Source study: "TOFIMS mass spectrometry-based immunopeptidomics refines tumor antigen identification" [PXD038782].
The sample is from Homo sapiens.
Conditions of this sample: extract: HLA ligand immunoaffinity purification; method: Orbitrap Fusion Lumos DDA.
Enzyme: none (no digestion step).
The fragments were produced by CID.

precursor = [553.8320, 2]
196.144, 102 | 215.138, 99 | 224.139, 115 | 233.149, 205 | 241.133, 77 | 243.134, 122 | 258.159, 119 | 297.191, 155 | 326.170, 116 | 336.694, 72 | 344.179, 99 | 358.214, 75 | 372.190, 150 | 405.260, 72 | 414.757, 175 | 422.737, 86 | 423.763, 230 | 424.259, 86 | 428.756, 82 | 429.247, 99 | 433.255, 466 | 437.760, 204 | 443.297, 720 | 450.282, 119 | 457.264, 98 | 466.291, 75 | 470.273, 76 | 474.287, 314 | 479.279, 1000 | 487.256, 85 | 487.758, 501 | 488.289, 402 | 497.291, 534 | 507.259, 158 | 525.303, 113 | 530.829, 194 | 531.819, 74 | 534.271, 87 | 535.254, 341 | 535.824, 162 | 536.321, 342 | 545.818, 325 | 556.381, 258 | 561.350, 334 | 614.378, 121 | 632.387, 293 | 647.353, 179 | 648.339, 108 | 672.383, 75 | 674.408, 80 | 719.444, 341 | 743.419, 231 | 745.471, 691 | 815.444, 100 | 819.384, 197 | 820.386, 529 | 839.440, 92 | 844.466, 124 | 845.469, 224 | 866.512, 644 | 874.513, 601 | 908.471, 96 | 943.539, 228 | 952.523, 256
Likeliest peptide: RYIKALETL
Confidence in the match: 0.99
Mods: none; Elemental formula: C51H87N13O14; Calculated monoisotopic mass: 1105.6495 Da; Mass error: -0.1 ppm; Matched intensity: 34%; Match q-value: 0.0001; Organism: Homo sapiens; Measured neutral mass: 1105.649 Da
Matched peaks:
mz,ion
479.279,b_8-H2O(2+)
745.471,b_6
874.513,b_7
433.255,b_3
488.289,b_8(2+)
561.350,b_4
632.387,b_5
233.149,y_2
437.760,b_7(2+)
614.378,b_5-H2O
215.138,y_2-H2O
429.247,b_7-NH3(2+)
344.179,y_3-H2O
457.264,y_4-H2O
428.756,b_7-H2O(2+)
674.408,y_6
405.260,a_3